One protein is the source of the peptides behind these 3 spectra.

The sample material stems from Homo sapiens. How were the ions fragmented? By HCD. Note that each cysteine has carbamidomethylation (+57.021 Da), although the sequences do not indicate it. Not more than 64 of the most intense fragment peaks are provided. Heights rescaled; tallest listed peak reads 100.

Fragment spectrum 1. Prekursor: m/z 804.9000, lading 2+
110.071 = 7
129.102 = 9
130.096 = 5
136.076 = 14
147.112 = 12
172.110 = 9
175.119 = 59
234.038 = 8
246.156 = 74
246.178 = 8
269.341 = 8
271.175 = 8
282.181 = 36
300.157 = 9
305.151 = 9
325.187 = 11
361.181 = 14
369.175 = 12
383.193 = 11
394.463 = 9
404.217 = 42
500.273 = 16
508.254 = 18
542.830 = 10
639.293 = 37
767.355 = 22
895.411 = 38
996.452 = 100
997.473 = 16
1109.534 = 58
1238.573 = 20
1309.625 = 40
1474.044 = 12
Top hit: LSVAELTQQMFDAR
Posterior probability: 99%
Lower-ranked matches: nothing close
Interpreted peaks: 996.452 [y_8], 246.156 [y_2], 175.119 [y_1], 1109.534 [y_9], 1309.625 [y_11], 895.411 [y_7], 639.293 [y_5], 282.181 [b_3-H2O], 767.355 [y_6], 1238.573 [y_10], 508.254 [y_4], 500.273 [b_5], 361.181 [y_3], 300.157 [internal-VAE]

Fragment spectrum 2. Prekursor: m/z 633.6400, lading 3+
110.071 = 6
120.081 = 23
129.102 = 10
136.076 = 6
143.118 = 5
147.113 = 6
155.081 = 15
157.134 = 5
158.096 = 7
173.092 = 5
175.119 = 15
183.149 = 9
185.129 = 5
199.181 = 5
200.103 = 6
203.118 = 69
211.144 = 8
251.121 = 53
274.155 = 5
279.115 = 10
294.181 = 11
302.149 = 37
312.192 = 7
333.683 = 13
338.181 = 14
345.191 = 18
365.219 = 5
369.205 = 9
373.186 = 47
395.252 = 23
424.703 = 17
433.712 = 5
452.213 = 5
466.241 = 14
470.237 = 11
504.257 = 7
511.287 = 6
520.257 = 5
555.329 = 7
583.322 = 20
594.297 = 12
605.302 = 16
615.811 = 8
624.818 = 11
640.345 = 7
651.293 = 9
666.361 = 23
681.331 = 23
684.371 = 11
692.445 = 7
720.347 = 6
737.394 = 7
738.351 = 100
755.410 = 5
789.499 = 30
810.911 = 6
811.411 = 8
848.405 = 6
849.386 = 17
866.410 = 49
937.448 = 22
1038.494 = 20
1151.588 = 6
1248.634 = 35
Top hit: FMPGFAPLTAQGSQQYR
Posterior probability: 90%
Lower-ranked matches: nothing close
Interpreted peaks: 738.351 [y_6], 251.121 [a_2], 866.410 [y_7], 373.186 [internal-PGFA], 302.149 [internal-PGF], 1248.634 [y_11], 681.331 [y_5], 120.081 [imm(F)], 937.448 [y_8], 583.322 [internal-PGFAPL], 1038.494 [y_9], 849.386 [y_7-NH3], 424.703 [y_7-H2O(2+)], 155.081 [internal-PG], 175.119 [y_1], 338.181 [y_2], 466.241 [y_3], 594.297 [y_4], 470.237 [internal-PGFAP], 294.181 [internal-PLT-H2O], 624.818 [y_11(2+)], 279.115 [b_2], 183.149 [internal-PL-CO], 651.293 [b_6], 811.411 [y_15(2+) isotope], 211.144 [internal-PL], 615.811 [y_11-H2O(2+)], 312.192 [internal-PLT], 848.405 [y_7-H2O], 136.076 [imm(Y)], 200.103 [internal-AQ], 511.287 [internal-PLTAQ], 810.911 [y_15(2+)], 1151.588 [y_10], 720.347 [y_6-H2O], 433.712 [y_7(2+)], 173.092 [internal-TA]

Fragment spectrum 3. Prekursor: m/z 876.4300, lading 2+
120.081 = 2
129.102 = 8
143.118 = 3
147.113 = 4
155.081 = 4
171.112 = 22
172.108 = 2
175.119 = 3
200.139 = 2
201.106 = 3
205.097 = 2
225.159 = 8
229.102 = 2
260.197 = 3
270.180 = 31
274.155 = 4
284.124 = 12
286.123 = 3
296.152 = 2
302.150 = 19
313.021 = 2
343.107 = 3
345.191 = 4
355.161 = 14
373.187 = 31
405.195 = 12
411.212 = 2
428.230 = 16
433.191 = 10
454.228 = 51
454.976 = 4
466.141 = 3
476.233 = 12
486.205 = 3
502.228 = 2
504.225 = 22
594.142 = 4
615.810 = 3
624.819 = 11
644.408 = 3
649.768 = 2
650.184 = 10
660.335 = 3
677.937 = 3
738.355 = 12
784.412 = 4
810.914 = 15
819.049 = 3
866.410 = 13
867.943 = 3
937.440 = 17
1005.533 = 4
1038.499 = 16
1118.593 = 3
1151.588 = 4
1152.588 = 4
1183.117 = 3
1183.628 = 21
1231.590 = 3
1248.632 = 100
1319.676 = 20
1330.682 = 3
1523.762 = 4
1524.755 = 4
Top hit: MPGFAPLTAQGSQQYR
Posterior probability: 99%
Lower-ranked matches: nothing close
Interpreted peaks: 1248.632 [y_11], 373.187 [internal-PGFA], 504.225 [b_5], 1319.676 [y_12], 302.150 [internal-PGF], 937.440 [y_8], 1038.499 [y_9], 810.914 [y_15(2+)], 866.410 [y_7], 738.355 [y_6], 476.233 [a_5], 405.195 [a_4], 624.819 [y_11(2+)], 433.191 [b_4], 1524.755 [y_14 isotope], 1152.588 [y_10 isotope], 155.081 [internal-PG], 1523.762 [y_14], 1151.588 [y_10], 286.123 [b_3], 1231.590 [y_11-NH3], 660.335 [y_12(2+)], 175.119 [y_1], 615.810 [y_11-H2O(2+)], 201.106 [a_2], 229.102 [b_2], 205.097 [internal-GF], 120.081 [imm(F)]

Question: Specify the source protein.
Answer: Tubulin beta-1 chain (TUBB1, Q9H4B7).

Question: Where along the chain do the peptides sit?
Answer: FMPGFAPLTAQGSQQYR (266-282), MPGFAPLTAQGSQQYR (267-282), LSVAELTQQMFDAR (284-297).

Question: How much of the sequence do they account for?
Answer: 7% (31 of 451 residues).